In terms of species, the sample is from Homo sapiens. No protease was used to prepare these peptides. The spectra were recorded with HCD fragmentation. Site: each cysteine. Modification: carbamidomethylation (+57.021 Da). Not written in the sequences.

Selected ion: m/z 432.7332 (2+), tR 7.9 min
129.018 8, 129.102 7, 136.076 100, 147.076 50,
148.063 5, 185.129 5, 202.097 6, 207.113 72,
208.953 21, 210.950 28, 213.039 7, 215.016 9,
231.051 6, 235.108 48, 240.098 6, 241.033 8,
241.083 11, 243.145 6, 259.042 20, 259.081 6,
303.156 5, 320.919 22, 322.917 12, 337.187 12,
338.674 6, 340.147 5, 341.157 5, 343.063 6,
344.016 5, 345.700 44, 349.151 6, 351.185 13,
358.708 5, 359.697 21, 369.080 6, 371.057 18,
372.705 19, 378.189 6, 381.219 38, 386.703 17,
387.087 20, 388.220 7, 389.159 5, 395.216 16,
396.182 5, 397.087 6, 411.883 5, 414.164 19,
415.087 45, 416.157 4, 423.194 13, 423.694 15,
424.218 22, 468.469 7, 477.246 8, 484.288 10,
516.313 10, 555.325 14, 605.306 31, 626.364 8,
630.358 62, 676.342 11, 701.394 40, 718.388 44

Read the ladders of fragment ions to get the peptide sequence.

The precursor has m/z 432.7332 and charge 2+, which gives a neutral mass of 863.452 Da.

y ladder as read from the C-terminus, with water plus a proton (19.018) as the base:
y(n) 147.076: +128.058 = possibly Q, or A + G
y(n) 388.220: +241.144 = possibly L/I + Q
y(n) 516.313: +128.093 = K
y(n) 630.358: +114.045 = N
y(n) 701.394: +71.036 = A
End of the y ladder to MH+: 163.07 = Y

b-ion series, N-terminus onward, starting at 1.007 (a proton):
b2 235.108: +234.101 = possibly A + Y, or F + S, or H + P
b3 349.151: +114.043 = N
b4 477.246: +128.095 = K
b5 605.306: +128.060 = Q
b6 718.388: +113.082 = L/I
How far from the last b ion to MH+ minus water? 128.06 = possibly Q, or A + G

These steps get as far as YANKQL<gap 128.058>, leaving the gaps open. Leu and Ile weigh the same, so both are written L.

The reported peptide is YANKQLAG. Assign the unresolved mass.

AG weighs 128.059, for the gap of 128.058.
Its calculated mass is 863.450 Da, and the precursor gives 863.452.

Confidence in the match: 99%
Assignments: 147.076 [y2] | 388.220 [y4] | 516.313 [y5] | 630.358 [y6] | 701.394 [y7] | 235.108 [b2] | 349.151 [b3] | 477.246 [b4] | 605.306 [b5] | 303.156 [b5++] | 718.388 [b6] | 359.697 [b6++] | 395.216 [b7++] | 351.185 [b6-NH3++] | 386.703 [b7-NH3++] | 207.113 [a2] | 424.218 [precursor-NH3++] | 185.129 [int. LA] | 243.145 [int. NK] | 484.288 [int. NKQL] | 136.076 [Imm-Y]